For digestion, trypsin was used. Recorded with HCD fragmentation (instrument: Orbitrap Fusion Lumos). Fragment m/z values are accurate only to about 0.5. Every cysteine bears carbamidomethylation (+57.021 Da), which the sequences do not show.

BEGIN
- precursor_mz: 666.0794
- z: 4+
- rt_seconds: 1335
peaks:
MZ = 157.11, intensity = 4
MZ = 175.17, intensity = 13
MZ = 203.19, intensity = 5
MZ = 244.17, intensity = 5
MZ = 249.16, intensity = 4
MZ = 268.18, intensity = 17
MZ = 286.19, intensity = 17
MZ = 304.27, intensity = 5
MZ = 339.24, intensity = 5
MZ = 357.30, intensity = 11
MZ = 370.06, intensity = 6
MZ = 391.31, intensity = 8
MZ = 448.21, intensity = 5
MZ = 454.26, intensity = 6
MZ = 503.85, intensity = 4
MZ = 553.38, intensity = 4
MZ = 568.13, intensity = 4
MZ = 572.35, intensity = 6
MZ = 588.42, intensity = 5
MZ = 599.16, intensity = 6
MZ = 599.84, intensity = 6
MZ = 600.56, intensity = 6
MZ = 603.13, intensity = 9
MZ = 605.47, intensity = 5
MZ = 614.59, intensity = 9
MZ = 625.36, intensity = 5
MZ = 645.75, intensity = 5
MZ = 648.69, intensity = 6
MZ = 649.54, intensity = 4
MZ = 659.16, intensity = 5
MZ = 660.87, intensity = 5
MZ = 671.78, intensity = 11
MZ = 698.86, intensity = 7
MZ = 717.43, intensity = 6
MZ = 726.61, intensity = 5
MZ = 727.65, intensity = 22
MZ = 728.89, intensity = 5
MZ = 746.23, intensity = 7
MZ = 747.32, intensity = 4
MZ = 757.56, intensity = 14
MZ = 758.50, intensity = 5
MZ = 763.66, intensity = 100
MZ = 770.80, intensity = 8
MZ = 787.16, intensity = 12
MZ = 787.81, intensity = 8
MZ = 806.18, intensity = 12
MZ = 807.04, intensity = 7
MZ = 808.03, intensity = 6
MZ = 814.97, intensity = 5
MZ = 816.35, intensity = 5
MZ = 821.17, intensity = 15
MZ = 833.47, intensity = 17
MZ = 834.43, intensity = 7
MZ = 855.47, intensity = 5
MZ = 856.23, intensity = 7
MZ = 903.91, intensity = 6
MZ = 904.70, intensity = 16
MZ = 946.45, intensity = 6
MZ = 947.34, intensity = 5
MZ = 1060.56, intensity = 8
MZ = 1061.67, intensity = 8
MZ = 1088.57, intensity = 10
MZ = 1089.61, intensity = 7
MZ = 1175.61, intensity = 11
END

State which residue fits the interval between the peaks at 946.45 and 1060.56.
The interval measures 114.11 and matches asparagine (N), residue mass 114.04.

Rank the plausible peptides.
{"DSTAPQRVPVASPSAHNISSSGGAPDR": "99%"}

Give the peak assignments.
833.47 is y9, 286.19 is b3-H2O, 175.17 is y1, 787.16 is y24(3+), 806.18 is y17(2+), 357.30 is b4-H2O, 603.13 is y19(3+), 770.80 is y16(2+), 1060.56 is y11, 834.43 is y9+i, 946.45 is y10, 572.35 is y6, 903.91 is y19(2+), 454.26 is b5-H2O, 605.47 is b12(2+), 816.35 is y9-NH3, 304.27 is b3, 203.19 is b2, 157.11 is y1-H2O